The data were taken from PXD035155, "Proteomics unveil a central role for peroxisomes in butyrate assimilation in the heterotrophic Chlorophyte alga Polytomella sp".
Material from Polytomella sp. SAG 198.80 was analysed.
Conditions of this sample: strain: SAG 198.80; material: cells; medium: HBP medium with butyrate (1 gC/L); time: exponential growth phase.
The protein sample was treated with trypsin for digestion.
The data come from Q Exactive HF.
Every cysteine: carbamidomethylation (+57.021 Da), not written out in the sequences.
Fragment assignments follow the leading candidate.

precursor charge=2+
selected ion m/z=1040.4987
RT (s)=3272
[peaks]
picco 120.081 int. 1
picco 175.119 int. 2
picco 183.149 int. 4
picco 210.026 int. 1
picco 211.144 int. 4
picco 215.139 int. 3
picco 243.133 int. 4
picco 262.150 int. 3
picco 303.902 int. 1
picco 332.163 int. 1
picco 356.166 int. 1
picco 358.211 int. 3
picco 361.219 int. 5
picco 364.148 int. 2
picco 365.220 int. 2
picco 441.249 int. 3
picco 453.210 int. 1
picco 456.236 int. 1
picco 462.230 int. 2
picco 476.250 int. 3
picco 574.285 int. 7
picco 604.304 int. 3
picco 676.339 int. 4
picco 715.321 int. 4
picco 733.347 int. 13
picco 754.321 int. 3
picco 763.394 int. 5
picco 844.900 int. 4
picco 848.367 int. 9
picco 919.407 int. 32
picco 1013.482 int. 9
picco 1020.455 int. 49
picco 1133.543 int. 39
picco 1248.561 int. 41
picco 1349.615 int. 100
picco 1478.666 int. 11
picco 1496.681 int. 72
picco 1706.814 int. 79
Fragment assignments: 120.081 -> imm. F | 175.119 -> y1 | 183.149 -> internal-PL-CO | 211.144 -> internal-PL | 215.139 -> a2 | 243.133 -> b2 | 356.166 -> b3-H2O | 358.211 -> internal-PLF | 361.219 -> y3 | 364.148 -> internal-FTD | 453.210 -> b4-H2O | 476.250 -> y4 | 574.285 -> internal-PLFTD | 604.304 -> y5 | 733.347 -> y6 | 844.900 -> y15-H2O 2+ | 848.367 -> y7 | 919.407 -> y8 | 1020.455 -> y9 | 1133.543 -> y10 | 1248.561 -> y11 | 1349.615 -> y12 | 1478.666 -> y13-H2O | 1496.681 -> y13 | 1706.814 -> y15
Best match: ELMPLFTDLTADEQDSVR, probability 0.99
Mods: none; Elemental formula: C89H142N22O33S; Monoisotopic mass: 2078.9830 Da; Backbone bonds with an ion: 14 of 17; From protein: TOG domain-containing protein (PPAR00522_LOCUS3830, A0A7S0Y9B7); Protein positions: 205-222; Stretches of unproven order: E1-L2, P4-L5, S16-V17